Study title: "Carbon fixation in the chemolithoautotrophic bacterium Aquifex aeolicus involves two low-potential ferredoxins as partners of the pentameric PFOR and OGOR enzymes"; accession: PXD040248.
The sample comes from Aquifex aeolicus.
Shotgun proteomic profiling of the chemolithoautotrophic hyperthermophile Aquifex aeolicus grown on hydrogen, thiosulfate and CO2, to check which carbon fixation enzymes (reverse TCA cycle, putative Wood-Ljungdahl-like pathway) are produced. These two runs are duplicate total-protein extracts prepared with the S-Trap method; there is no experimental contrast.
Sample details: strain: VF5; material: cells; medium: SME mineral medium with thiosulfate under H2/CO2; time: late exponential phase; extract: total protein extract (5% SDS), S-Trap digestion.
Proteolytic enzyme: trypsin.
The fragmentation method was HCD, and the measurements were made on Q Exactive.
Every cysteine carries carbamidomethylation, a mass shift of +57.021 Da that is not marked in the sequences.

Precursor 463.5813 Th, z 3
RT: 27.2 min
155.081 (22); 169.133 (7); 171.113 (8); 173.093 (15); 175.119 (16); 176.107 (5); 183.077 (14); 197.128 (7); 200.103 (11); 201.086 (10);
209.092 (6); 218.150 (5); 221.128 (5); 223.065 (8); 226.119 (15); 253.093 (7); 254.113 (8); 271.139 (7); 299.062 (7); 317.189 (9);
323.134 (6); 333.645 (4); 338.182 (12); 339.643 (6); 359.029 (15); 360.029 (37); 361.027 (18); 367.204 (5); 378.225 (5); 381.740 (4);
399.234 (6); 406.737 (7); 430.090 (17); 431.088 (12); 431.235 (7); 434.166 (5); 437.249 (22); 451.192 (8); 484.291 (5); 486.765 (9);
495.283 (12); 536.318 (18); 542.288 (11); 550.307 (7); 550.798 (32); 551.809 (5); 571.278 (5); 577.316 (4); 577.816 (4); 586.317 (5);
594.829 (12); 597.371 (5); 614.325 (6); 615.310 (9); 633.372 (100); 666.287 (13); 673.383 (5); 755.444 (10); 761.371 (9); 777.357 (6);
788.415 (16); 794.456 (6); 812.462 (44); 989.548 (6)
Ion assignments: 175.119 (y1 +R) | 338.182 (y2 +Y) | 437.249 (y3 +V) | 536.318 (y4 +V) | 633.372 (y5 +P) | 317.189 (y5++) | 989.548 (y8 +NNK) | 495.283 (y8++) | 594.829 (y10++ +AQ) | 201.086 (b2 +EA) | 486.765 (y8-NH3++) | 550.798 (y9-NH3++) | 586.317 (y10-NH3++) | 183.077 (b2-H2O) | 254.113 (b3-H2O) | 173.093 (a2) | 169.133 (PV-CO internal) | 197.128 (PV internal) | 200.103 (AQ internal) | 271.139 (AAQ internal)
Match: EAAQNNKPVVYR - 99%
Modified residues: none
Chemical formula: C60H97N19O19
Mass error: +0.9 ppm
Backbone bonds with an ion: 7 of 11
Organism: Aquifex aeolicus
Order taken from the database: E1-A2, A3-Q4, N5-K7